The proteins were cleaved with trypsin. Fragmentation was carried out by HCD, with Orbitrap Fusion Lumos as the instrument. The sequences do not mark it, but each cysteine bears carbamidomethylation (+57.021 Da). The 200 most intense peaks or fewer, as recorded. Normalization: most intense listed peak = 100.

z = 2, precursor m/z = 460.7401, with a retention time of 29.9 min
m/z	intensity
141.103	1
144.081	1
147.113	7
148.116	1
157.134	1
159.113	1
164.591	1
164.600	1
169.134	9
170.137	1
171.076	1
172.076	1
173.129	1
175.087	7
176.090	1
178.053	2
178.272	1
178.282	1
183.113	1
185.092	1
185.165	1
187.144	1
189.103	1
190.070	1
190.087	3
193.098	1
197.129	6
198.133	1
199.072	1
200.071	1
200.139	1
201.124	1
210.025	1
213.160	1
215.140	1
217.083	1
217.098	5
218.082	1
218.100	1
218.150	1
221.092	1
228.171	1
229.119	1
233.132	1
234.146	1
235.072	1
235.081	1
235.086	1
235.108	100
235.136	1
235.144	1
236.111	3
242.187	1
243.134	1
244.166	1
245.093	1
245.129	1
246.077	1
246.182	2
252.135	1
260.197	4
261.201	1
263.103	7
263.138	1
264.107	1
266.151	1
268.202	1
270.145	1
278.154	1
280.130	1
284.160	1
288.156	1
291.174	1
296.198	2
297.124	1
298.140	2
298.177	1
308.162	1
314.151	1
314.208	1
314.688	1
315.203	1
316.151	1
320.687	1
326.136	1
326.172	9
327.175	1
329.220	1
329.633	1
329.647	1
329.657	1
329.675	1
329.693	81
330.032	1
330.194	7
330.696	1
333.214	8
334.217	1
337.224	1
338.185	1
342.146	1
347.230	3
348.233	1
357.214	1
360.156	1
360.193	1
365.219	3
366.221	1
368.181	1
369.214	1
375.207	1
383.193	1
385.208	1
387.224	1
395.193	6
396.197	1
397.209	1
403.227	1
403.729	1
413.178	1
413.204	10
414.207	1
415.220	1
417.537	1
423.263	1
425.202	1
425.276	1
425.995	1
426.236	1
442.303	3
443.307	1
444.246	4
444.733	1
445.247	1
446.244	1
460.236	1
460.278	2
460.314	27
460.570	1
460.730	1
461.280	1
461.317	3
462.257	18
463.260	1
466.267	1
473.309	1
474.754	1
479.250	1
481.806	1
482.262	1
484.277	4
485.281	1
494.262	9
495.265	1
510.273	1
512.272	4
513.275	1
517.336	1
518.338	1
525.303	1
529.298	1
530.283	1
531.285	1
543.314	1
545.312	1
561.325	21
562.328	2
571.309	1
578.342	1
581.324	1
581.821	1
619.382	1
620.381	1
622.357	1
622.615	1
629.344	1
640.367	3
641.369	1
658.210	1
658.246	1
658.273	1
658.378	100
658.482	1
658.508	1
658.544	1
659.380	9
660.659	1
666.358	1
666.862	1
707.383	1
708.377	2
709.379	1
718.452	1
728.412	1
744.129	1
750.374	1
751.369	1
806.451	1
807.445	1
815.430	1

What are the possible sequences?
DFPVESVK
Estimated probability: 0.99

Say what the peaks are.
147.113 = y1, 148.116 = y1 iso1, 169.134 = int. PV-CO, 170.137 = int. PV-CO iso1, 197.129 = int. PV, 198.133 = int. PV iso1, 199.072 = int. ES-H2O, 201.124 = int. VE-CO, 217.083 = int. ES, 228.171 = y2-H2O, 229.119 = int. VE, 235.108 = a2, 236.111 = a2 iso1, 245.093 = b2-H2O, 245.129 = int. FP, 246.182 = y2, 263.103 = b2, 264.107 = b2 iso1, 298.140 = int. VES-H2O, 308.162 = int. PVE-H2O, 315.203 = y3-H2O, 316.151 = int. VES, 320.687 = y6-H2O^2+, 326.172 = int. PVE, 327.175 = int. PVE iso1, 329.693 = y6^2+, 330.194 = y6^2+ iso1, 330.696 = y6^2+ iso2, 333.214 = y3, 334.217 = y3 iso1, 342.146 = b3-H2O, 360.156 = b3, 403.227 = y7^2+, 403.729 = y7^2+ iso1, 413.204 = int. PVES, 414.207 = int. PVES iso1, 415.220 = int. VESV, 444.246 = y4-H2O, 445.247 = y4-H2O iso1, 512.272 = int. PVESV, 513.275 = int. PVESV iso1, 543.314 = y5-H2O, 561.325 = y5, 562.328 = y5 iso1, 640.367 = y6-H2O, 641.369 = y6-H2O iso1, 658.378 = y6
Probably mixed in: IVYVAPMK (2+, m/z 460.77): 213.160 = b2, 278.154 = y2, 375.207 = y3, 446.244 = y4, 545.312 = y5, 708.377 = y6, 807.445 = y7